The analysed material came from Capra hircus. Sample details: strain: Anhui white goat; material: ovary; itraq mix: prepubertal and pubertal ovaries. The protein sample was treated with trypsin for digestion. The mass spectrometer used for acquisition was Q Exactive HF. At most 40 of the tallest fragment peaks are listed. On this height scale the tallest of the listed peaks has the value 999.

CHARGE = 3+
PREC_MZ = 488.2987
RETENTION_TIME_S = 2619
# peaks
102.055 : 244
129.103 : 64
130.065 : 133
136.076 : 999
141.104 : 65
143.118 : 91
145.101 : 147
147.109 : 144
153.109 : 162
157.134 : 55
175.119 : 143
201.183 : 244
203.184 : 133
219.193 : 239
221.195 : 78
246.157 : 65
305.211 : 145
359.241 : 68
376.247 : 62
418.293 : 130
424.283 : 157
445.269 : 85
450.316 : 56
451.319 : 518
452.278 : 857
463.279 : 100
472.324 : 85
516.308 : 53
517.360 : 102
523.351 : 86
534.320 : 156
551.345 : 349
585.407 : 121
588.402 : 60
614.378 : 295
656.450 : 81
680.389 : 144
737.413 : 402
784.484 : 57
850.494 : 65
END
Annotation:
* 175.119 = y1
* 246.157 = y2
* 305.211 = tag ion
* 359.241 = y3
* 376.247 = b1
* 445.269 = b2-H2O
* 463.279 = b2
* 472.324 = y4
* 516.308 = b3-H2O
* 534.320 = b3
* 585.407 = y5
* 656.450 = y6
Proposed peptides:
1. [iTRAQ8plex]-ASAATTAILIAR - strong
PTMs: an iTRAQ 8-plex tag on the N-terminus; Formula: C57[13C]7H115N18[15N]O19; Precursor mass error: -5.4 ppm; Residues the ladder does not order: A4-T6